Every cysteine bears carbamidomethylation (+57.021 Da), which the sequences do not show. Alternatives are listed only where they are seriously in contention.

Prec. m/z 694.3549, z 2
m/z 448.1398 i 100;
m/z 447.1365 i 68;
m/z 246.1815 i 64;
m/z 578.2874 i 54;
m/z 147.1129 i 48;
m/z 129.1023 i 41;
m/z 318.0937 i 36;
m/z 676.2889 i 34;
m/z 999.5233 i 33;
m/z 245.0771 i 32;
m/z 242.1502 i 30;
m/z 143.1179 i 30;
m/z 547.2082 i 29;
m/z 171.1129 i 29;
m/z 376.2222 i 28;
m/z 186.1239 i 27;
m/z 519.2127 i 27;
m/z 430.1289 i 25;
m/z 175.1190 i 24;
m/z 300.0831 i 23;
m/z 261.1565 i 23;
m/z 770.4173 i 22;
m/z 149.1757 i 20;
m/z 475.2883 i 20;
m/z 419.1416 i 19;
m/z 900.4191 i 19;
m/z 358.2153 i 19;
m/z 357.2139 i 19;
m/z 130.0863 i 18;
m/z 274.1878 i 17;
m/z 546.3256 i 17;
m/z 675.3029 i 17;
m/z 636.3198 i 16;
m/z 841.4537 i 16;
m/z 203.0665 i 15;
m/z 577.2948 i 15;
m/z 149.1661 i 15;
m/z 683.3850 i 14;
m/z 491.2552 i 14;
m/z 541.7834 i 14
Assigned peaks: y1-H2O (129.1023) | y1-NH3 (130.0863) | a2 (143.1179) | y1 (147.1129) | b2 (171.1129) | b3 (242.1502) | y4 (376.2222) | y5 (475.2883) | y11-H2O++ (491.2552) | y6 (546.3256) | y7 (683.3850) | y8 (770.4173) | y9 (841.4537) | y11 (999.5233)
Interpretation: GLAM(+15.99)GTASHAVGTAK (prob. 0.99)
Mods: oxidation on M4
Error: +1.9 ppm
Cleavages seen: 10 of 14
Source protein: LrgB-like protein (lrgB, D5REK9)
Position in protein: 184-198
Measured neutral mass: 1386.695 Da
Residues whose order the peaks leave open: G1-L2, G5-T6, G12-A14

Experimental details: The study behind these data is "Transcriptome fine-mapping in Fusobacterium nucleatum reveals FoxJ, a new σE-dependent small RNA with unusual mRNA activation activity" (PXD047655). In terms of species, the sample is from Fusobacterium nucleatum subsp. nucleatum ATCC 23726. Experimental condition: strain: ATCC 23726; material: cells; genome: NZ_CP028109.1. Proteolytic enzyme: trypsin. The peptide ions were fragmented by HCD; the mass spectrometer was Orbitrap Fusion.